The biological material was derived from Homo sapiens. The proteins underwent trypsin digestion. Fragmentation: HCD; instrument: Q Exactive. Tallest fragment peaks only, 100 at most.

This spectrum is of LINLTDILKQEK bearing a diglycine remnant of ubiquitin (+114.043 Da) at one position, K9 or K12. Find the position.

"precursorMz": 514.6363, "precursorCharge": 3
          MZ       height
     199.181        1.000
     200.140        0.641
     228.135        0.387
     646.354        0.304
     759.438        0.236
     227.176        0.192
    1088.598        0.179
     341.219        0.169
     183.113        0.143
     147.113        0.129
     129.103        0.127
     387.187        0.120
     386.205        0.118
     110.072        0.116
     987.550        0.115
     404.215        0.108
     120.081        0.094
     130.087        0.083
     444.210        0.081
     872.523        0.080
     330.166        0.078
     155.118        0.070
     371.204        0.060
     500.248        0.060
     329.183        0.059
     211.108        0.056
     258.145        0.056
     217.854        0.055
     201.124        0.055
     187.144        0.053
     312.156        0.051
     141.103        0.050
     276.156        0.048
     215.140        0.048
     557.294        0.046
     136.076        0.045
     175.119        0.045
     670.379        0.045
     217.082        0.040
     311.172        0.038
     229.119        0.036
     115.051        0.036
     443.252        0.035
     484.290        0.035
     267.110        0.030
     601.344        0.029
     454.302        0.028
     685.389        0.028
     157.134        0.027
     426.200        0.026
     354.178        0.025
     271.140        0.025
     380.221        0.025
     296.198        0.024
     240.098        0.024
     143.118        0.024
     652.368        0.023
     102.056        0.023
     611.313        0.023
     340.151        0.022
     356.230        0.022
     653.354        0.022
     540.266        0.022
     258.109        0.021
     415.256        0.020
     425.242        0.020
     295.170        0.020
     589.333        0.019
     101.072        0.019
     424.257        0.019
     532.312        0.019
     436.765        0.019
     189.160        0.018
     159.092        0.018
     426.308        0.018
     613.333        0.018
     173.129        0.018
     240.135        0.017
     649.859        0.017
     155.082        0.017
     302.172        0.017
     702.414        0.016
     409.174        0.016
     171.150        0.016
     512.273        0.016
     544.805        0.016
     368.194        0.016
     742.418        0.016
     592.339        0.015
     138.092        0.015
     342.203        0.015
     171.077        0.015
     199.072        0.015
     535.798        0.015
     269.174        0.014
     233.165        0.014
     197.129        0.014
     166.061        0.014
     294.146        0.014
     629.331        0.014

Assigned site K9: LINLTDILK[GG]QEK. Localization to K9 is in line with y1 at 147.113, y2 at 276.156 and y3 at 404.215; localization to K12 is not.

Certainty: 0.99
Peak identities: a2 199.181, int(IN-CO) 200.140, int(IN) 228.135, y4 646.354, y5 759.438, b2 227.176, y8 1088.598, b3 341.219, y1 147.113, y1-H2O 129.103, y3-NH3 387.187, y3-H2O 386.205, y7 987.550, y3 404.215, y1-NH3 130.087, int(NLTD) 444.210, y6 872.523, int(LTD) 330.166, int(K[GG]Q) 371.204, int(K[GG]QE) 500.248, int(NLT) 329.183, y2-H2O 258.145, int(DI-CO) 201.124, int(LT-CO) 187.144, int(LTD-H2O) 312.156, y2 276.156, int(LT) 215.140, b6 670.379, int(TD) 217.082, int(NLT-H2O) 311.172, int(DI) 229.119, int(LTDI) 443.252, int(LK[GG]Q) 484.290, y9++ 601.344, b4 454.302, y5++ 380.221, int(QE-H2O) 240.098, b6-H2O 652.368, E immonium 102.056, int(LK[GG]) 356.230, b6-NH3 653.354, int(QE) 258.109, Q immonium 101.072, y6++ 436.765, a4 426.308, int(LK[GG]QE) 613.333, y10-NH3++ 649.859, y8++ 544.805, y5-NH3 742.418, y9-H2O++ 592.339, int(DIL) 342.203, int(TD-H2O) 199.072, y8-H2O++ 535.798, int(LT-H2O) 197.129, y4-NH3 629.331